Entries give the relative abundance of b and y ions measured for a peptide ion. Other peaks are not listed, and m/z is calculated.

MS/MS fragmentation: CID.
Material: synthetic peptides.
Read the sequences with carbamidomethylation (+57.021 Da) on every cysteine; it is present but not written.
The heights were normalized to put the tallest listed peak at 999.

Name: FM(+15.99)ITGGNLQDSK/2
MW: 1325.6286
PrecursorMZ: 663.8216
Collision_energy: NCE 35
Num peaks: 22
234.145 100 y2
295.111 390 b2
349.172 120 y3
408.195 270 b3
460.228 30 y9^2+
477.230 100 y4
509.243 230 b4
516.770 30 y10^2+
566.264 50 b5
590.314 140 y5
623.286 70 b6
704.357 70 y6
737.329 40 b7
761.379 160 y7
818.400 609 y8
850.413 60 b8
919.448 939 y9
978.471 80 b9
1032.532 999 y10
1093.498 140 b10
1179.567 20 y11
1180.530 20 b11

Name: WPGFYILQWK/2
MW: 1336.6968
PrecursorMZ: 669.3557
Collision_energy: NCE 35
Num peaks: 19
284.139 70 b2
333.192 160 y2
341.161 50 b3
425.745 10 y6^2+
461.251 130 y3
488.229 70 b4
527.790 10 y8^2+
574.335 360 y4
576.316 999 y9^2+
651.293 170 b5
687.419 320 y5
764.377 80 b6
850.482 609 y6
877.461 80 b7
997.551 400 y7
1005.519 140 b8
1054.572 549 y8
1151.625 450 y9
1191.599 120 b9

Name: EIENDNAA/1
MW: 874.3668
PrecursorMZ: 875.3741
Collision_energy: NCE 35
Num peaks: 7
486.219 20 b4
504.205 70 y5
601.246 120 b5
633.247 190 y6
715.289 160 b6
746.332 30 y7
786.326 999 b7

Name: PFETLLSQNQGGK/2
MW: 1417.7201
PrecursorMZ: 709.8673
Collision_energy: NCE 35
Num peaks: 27
245.128 110 b2
261.156 90 y3
316.162 10 y6^2+
359.678 10 y7^2+
374.171 280 b3
389.214 70 y4
472.762 20 y9^2+
475.219 180 b4
503.257 220 y5
523.285 10 y10^2+
587.807 20 y11^2+
588.303 350 b5
631.316 260 y6
661.341 40 y12^2+
701.387 819 b6
718.348 799 y7
788.419 100 b7
831.432 999 y8
916.477 90 b8
944.516 240 y9
1030.520 40 b9
1045.564 230 y10
1158.579 90 b10
1174.606 220 y11
1215.600 30 b11
1272.622 30 b12
1321.675 30 y12